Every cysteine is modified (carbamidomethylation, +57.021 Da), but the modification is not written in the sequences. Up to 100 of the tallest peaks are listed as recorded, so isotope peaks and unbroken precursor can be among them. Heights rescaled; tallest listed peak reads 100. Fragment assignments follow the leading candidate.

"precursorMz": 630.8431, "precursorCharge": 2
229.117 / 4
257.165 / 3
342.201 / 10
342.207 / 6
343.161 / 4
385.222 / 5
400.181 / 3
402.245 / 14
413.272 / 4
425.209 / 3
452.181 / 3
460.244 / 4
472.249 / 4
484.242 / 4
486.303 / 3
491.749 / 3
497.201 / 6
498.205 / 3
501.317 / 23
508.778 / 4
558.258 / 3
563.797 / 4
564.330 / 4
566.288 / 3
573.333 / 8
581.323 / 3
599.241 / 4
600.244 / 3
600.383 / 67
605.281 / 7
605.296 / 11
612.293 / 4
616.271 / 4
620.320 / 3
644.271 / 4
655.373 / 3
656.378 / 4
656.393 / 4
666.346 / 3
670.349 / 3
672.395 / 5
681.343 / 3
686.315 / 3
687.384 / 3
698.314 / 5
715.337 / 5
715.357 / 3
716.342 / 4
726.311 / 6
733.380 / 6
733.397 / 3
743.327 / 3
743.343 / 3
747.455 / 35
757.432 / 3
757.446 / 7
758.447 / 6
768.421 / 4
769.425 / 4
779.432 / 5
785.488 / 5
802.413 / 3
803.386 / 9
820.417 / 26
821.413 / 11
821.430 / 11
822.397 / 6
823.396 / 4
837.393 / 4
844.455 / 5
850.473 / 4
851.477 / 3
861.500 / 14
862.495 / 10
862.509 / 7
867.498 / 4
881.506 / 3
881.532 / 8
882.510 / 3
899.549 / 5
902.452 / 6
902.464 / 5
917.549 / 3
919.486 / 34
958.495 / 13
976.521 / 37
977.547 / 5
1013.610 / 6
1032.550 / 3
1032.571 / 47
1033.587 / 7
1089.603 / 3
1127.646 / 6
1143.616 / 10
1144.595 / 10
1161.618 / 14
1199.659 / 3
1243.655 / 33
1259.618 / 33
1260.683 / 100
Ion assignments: 257.165: a3, 343.161: internal NLD, 385.222: y3-NH3, 400.181: b4, 402.245: y3, 497.201: b5-NH3, 498.205: b5-NH3 13C, 501.317: y4, 600.383: y5, 644.271: b6-NH3, 743.343: b7-NH3, 747.455: y6, 844.455: y7-NH3, 861.500: y7, 862.509: y7 13C, 958.495: y8-H2O, 976.521: y8, 1089.603: y9
Leading candidate: GNLDNFVVQVR (almost certain)
Modified residues: none
Error: +7.5 ppm
Explained intensity: 28%
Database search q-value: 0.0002
Precursor neutral mass: 1259.672 Da
Order not fixed by the main ion series: G1-N2, Q9-R11

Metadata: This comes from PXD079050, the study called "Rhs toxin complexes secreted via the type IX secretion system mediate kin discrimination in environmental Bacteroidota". The sample was obtained from Chryseobacterium nematophagum. Conditions of this sample: material: culture supernatant (secreted proteins); genotype: wild type; time: overnight culture; extract: TCA precipitation. The enzyme used for digestion was trypsin. What were the spectra measured on? timsTOF HT.